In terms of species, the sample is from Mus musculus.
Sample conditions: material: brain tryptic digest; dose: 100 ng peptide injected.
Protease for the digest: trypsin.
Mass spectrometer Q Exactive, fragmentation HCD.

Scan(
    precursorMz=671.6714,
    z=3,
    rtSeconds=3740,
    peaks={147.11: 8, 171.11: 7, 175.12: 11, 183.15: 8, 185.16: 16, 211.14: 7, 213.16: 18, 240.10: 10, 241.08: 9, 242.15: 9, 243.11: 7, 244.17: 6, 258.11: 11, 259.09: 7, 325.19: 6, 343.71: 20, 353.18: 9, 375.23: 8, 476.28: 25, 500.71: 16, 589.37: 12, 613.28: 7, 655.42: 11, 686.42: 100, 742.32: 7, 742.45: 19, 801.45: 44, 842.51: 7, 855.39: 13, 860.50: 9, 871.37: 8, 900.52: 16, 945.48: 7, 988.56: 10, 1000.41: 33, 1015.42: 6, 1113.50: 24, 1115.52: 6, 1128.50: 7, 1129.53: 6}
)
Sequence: PKEEEEEELVDPLTTVR
ID confidence: 99%
Mods: none
Theoretical neutral mass: 2011.9950 Da
Intensity explained: 69%
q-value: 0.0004
Protein: Cytochrome b-c1 complex subunit 6, mitochondrial (Uqcrh, P99028)
Residues: 16-32
Cleavage: one end was not made by the enzyme
Order taken from the database: P1-E5, T15-V16
Annotation: 175.12 is y1, 375.23 is y3, 476.28 is y4, 589.37 is y5, 686.42 is y6, 343.71 is y6^2+, 801.45 is y7, 900.52 is y8, 613.28 is b5, 742.32 is b6, 871.37 is b7, 1000.41 is b8, 500.71 is b8^2+, 1113.50 is b9, 183.15 is internal PL-CO, 185.16 is internal LV-CO, 211.14 is internal PL, 213.16 is internal LV, 241.08 is internal EE-H2O, 259.09 is internal EE